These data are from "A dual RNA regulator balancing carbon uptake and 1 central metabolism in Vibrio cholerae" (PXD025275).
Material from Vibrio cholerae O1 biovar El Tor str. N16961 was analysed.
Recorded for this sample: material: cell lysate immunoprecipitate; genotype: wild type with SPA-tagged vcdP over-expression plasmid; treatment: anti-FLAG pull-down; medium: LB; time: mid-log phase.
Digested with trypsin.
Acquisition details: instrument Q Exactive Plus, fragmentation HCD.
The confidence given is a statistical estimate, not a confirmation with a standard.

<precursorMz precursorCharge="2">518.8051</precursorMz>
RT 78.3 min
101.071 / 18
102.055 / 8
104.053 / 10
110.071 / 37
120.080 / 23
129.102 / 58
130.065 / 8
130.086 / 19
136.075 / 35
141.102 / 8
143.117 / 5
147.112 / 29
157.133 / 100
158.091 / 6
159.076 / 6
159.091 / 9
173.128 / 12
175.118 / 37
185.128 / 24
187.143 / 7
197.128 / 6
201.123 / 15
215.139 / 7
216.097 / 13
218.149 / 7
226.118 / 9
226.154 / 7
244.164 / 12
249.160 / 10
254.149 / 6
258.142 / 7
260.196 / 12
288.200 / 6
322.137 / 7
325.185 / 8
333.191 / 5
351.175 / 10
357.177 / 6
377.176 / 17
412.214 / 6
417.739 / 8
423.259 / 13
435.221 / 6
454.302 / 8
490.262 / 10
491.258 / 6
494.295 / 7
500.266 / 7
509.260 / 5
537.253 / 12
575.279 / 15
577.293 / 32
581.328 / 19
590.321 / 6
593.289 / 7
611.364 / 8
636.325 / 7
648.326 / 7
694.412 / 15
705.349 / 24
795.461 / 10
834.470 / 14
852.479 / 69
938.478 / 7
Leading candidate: ALGTLSAYIK
Confidence: 0.99
Molecular formula: C48H81N11O14
Matched intensity: 47%
Bonds covered: 8 of 9
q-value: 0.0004
Organism: Vibrio cholerae
Order taken from the database: A1-L2
Peak identities:
147.112  y1
260.196  y2
423.259  y3
494.295  y4
581.328  y5
694.412  y6
795.461  y7
852.479  y8
185.128  b2
129.102  y1-H2O
130.086  y1-NH3
834.470  y8-H2O
417.739  y8-H2O^2+
325.185  b4-H2O
157.133  a2
322.137  SAY internal
435.221  LSAY internal
136.075  immonium Y